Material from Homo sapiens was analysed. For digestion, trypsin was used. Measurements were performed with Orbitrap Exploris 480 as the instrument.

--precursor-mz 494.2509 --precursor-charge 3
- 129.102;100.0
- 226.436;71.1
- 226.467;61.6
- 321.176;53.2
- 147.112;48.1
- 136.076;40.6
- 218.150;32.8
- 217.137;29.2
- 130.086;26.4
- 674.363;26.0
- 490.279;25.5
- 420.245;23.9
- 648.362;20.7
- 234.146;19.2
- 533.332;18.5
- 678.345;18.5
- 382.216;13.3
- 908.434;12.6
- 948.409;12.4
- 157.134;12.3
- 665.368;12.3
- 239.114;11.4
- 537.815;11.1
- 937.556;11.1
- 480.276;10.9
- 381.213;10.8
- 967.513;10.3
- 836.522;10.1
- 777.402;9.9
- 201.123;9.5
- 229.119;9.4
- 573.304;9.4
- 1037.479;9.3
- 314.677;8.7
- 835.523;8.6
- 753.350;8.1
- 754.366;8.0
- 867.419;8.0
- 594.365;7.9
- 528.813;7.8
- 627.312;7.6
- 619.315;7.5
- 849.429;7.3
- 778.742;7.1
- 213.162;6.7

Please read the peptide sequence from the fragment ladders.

With a charge of 3+, the precursor at m/z 494.2509 amounts to 1479.731 Da as a neutral molecule.

y ions: C-terminus first, starting mass water plus a proton (19.018):
y1 147.112: +128.094 = K
y2 234.146: +87.034 = S
y3 321.176: +87.030 = S
y4 420.245: +99.069 = V
y5 533.332: +113.087 = L/I
y6 648.362: +115.030 = D
y7 777.402: +129.040 = E
y8 908.434: +131.032 = M
y9 1037.479: +129.045 = E
Last y -> MH+ (whole peptide): 443.26 = residues not identified by this step

For the b series, read from the N-terminus and start from a proton (1.007):
b ion 573.304: +572.297 = residues not identified by this step
b ion 948.409: +375.105 = residues not identified by this step

From these steps alone: (443.26 Da)EMEDLVSSK. Any L could be I.

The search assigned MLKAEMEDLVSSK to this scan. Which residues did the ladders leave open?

Gap 443.26 -> MLKA (443.257)
The peptide's calculated mass is 1479.731 Da.

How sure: 99%
Identified fragments: 129.102: y1-H2O, 321.176: y3, 147.112: y1, 217.137: a2, 130.086: y1-NH3, 420.245: y4, 648.362: y6, 234.146: y2, 533.332: y5, 908.434: y8, 948.409: b8, 777.402: y7, 573.304: b5, 1037.479: y9